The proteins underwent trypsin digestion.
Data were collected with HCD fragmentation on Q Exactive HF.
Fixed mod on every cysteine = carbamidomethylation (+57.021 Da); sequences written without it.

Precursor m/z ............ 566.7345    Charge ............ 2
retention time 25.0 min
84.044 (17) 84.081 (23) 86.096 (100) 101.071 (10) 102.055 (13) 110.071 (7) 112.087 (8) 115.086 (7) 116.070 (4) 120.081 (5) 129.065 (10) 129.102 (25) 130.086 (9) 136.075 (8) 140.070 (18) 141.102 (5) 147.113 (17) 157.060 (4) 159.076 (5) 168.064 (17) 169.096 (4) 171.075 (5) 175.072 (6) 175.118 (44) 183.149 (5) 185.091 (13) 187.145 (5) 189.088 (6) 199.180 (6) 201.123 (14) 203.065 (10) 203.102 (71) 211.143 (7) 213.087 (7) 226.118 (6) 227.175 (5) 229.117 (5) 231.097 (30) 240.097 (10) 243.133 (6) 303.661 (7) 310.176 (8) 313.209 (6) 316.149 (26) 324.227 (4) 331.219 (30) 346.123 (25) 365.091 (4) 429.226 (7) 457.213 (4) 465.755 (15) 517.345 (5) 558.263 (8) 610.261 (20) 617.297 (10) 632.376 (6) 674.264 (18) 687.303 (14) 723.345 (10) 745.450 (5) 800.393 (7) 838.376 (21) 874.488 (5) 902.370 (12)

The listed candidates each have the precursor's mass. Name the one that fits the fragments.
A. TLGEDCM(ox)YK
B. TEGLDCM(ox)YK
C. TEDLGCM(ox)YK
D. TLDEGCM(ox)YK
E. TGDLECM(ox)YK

Option C. Matches among the b and y ions: 3 for A, 5 for B, 7 for C, 4 for D and 4 for E.

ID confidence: 99%
Interpreted peaks:
84.044: imm E-H2O
84.081: imm K-NH3
86.096: imm L/I
102.055: imm E
129.102: y1-H2O+
130.086: y1-NH3+
136.075: imm Y
147.113: y1+
203.102: a2+
213.087: b2-H2O+
231.097: b2+
310.176: y2+
346.123: b3+
457.213: y3+
610.261: y5-CH4SO+
674.264: y5+
723.345: y6-CH4SO+
838.376: y7-CH4SO+
902.370: y7+